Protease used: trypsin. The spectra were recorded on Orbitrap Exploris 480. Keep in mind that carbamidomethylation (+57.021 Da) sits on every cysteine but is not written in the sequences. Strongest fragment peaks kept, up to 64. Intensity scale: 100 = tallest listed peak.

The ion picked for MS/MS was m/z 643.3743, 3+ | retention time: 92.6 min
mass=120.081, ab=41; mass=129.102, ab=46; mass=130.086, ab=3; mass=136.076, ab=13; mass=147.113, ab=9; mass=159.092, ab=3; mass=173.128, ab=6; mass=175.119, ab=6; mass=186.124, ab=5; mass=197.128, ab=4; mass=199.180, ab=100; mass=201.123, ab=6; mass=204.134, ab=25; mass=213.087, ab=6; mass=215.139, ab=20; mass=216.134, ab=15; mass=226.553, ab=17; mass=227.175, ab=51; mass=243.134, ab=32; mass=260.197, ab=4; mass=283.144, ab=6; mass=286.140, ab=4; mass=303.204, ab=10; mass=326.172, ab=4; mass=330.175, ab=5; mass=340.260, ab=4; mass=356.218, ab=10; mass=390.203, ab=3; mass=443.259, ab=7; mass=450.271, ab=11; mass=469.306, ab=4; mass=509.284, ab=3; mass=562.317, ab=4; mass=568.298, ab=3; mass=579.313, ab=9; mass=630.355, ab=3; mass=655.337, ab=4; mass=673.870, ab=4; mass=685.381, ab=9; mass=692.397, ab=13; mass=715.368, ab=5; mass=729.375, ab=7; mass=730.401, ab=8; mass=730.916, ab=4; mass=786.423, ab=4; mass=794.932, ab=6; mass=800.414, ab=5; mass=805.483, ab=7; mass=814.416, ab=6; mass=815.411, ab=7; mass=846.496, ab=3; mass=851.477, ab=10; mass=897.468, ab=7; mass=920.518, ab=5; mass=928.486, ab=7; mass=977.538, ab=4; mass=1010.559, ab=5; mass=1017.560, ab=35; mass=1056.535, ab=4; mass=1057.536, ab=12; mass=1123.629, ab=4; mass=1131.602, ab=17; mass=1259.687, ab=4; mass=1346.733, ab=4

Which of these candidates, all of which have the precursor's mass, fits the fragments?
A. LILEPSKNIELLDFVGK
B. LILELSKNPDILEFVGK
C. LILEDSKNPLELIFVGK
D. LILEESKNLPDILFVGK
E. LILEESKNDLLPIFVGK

Candidate B, LILELSKNPDILEFVGK.

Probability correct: 0.99
Peak labels: 147.113 (y1) | 204.134 (y2) | 303.204 (y3) | 450.271 (y4) | 579.313 (y5) | 692.397 (y6) | 805.483 (y7) | 920.518 (y8) | 1017.560 (y9) | 509.284 (y9²⁺) | 1131.602 (y10) | 1259.687 (y11) | 630.355 (y11²⁺) | 1346.733 (y12) | 673.870 (y12²⁺) | 794.932 (y14²⁺) | 851.477 (y15²⁺) | 227.175 (b2) | 340.260 (b3) | 469.306 (b4) | 1123.629 (b10) | 562.317 (b10²⁺) | 129.102 (y1-H2O) | 130.086 (y1-NH3) | 186.124 (y2-H2O) | 786.423 (y14-NH3²⁺) | 730.916 (b13-H2O²⁺) | 199.180 (a2) | 173.128 (internal LS-CO) | 201.123 (internal LS) | 213.087 (internal PD) | 215.139 (internal LE-CO) | 216.134 (internal SK) | 243.134 (internal LE) | 326.172 (internal PDI) | 330.175 (internal SKN) | 356.218 (internal ILE) | 390.203 (internal LEF) | 443.259 (internal LSKN) | 568.298 (internal PDILE) | 715.368 (internal PDILEF) | 120.081 (immonium F)